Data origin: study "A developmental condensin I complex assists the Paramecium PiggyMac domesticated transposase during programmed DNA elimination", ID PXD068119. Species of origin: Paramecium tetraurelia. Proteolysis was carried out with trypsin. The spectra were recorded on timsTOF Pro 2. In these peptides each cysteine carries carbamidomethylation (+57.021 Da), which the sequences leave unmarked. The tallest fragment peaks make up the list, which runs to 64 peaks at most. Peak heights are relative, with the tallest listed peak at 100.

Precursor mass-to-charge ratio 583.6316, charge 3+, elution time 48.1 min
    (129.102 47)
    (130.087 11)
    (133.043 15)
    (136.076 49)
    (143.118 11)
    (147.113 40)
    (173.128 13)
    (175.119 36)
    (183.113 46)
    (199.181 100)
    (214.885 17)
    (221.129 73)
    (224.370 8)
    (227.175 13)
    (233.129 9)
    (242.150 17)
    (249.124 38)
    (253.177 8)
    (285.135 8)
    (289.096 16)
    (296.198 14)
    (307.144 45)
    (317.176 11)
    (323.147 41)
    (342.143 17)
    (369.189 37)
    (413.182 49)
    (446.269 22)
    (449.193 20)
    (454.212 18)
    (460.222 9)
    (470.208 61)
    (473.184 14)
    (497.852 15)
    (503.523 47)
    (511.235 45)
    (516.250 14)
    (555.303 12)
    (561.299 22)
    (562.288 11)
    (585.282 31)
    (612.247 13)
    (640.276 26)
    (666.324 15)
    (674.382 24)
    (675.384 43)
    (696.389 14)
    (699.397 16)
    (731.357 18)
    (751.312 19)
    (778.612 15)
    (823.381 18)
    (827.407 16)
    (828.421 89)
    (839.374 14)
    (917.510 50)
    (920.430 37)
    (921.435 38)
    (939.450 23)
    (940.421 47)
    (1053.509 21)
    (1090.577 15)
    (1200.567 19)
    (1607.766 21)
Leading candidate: LIANHFITAQEGFCK (99%)
Precursor mass error: +0.8 ppm
Share of listed intensity explained: 31%
Cleavages seen: 10 of 14
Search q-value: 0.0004
Measured neutral mass: 1747.873 Da
Peak annotations:
y1 147.113
y2 307.144
y3 454.212
y4 511.235
y5 640.276
y7 839.374
y8 940.421
y9 1053.509
y10 1200.567
b2 227.175
b6 696.389
b10^2 555.303
y1-18 129.102
y1-17 130.087
y6-17 751.312
a2 199.181
internal ANH 323.147
imm C(cam) 133.043